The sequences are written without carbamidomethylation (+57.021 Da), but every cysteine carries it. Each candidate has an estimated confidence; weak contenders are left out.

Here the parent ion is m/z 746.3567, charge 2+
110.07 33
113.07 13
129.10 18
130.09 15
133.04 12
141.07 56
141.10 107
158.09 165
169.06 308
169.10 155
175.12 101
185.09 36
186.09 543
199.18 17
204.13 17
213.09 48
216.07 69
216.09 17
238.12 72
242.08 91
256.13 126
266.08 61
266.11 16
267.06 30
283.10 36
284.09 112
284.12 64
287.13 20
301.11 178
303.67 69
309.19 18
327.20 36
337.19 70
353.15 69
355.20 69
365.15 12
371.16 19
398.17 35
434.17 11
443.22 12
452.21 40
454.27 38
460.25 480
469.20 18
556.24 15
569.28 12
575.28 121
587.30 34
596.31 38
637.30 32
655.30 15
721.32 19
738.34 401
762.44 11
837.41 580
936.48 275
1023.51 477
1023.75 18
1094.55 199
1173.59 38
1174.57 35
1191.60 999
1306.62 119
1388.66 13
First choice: NADPASVVYDGVER
Confidence: 99%
Could also be: none in contention
Elemental formula: C63H98N18O24
Precursor error: -0.9 ppm
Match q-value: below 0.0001
Protein's organism: Streptococcus mutans
Order not fixed by the main ion series: N1-A2, G11-E13
Peak annotations: 1191.60 -> y11; 837.41 -> y7; 186.09 -> b2; 460.25 -> y4; 1023.51 -> y9; 738.34 -> y6; 169.06 -> b2-NH3; 936.48 -> y8; 1094.55 -> y10; 301.11 -> b3; 158.09 -> a2; 169.10 -> PA internal; 256.13 -> PAS internal; 575.28 -> y5; 1306.62 -> y12; 284.09 -> b3-NH3; 141.10 -> PA-CO internal; 175.12 -> y1; 238.12 -> PAS-H2O internal; 355.20 -> PASV internal; 284.12 -> ADP internal; 213.09 -> DP internal; 454.27 -> PASVV internal; 1173.59 -> y11-H2O; 596.31 -> y11++; 283.10 -> b3-H2O; 185.09 -> DP-CO internal; 398.17 -> b4; 1174.57 -> y11-NH3; 587.30 -> y11-H2O++; 637.30 -> b7-H2O; 287.13 -> y2-NH3; 721.32 -> y6-NH3; 371.16 -> DPAS internal; 469.20 -> b5; 655.30 -> b7; 556.24 -> b6; 443.22 -> y4-NH3

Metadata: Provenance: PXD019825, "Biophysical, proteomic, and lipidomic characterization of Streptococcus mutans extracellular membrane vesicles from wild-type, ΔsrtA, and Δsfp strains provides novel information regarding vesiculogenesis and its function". The biological source of the sample is Streptococcus mutans serotype C. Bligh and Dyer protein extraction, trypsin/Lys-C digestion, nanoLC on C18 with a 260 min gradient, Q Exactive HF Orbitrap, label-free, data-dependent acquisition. Proteolytic enzyme: trypsin. Spectra from Q Exactive HF.